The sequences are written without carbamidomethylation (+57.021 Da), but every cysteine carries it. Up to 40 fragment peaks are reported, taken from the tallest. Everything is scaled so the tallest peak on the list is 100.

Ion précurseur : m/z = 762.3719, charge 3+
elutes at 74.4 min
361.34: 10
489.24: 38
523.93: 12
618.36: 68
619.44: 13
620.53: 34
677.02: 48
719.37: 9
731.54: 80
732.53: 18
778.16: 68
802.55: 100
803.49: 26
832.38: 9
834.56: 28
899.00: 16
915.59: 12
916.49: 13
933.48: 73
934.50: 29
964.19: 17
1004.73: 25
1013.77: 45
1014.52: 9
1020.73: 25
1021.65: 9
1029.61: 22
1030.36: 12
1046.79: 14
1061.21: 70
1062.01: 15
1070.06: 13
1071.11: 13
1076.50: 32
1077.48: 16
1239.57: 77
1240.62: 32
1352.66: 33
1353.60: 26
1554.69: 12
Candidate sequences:
1. VQLS[+27.9949]NDFDEYIMAIEQTIK 70%
2. [+27.9949]-VQLSNDFDEYIMAIEQTIK 10%
Peak labels under the best match: 802.55 = y7, 731.54 = y6, 1239.57 = b10, 933.48 = y8, 1061.21 = b18-H2O 2+, 778.16 = b13 2+, 618.36 = y5, 677.02 = b11 2+, 1013.77 = b17 2+, 489.24 = y4, 620.53 = b10 2+, 1352.66 = b11, 1240.62 = b10 isotope, 1076.50 = b9, 934.50 = y8 isotope, 834.56 = b14 2+, 1353.60 = b11 isotope, 803.49 = y7 isotope, 1020.73 = y17-H2O 2+, 1004.73 = b17-H2O 2+, 1029.61 = y17 2+ or y9-NH3, 732.53 = y6 isotope, 964.19 = y16-H2O 2+, 1077.48 = b9 isotope, 899.00 = b15 2+, 1070.06 = b18 2+, 619.44 = y5 isotope, 916.49 = y8-NH3, 523.93 = y9 2+, 1554.69 = b13, 915.59 = y15 2+, 361.34 = y3, 832.38 = b7

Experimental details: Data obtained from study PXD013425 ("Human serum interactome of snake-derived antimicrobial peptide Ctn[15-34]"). organism=Homo sapiens. Digestion of the proteins employed trypsin. Acquisition: CID on LTQ Orbitrap Velos. The fragment scans are low resolution (about ±0.5 m/z).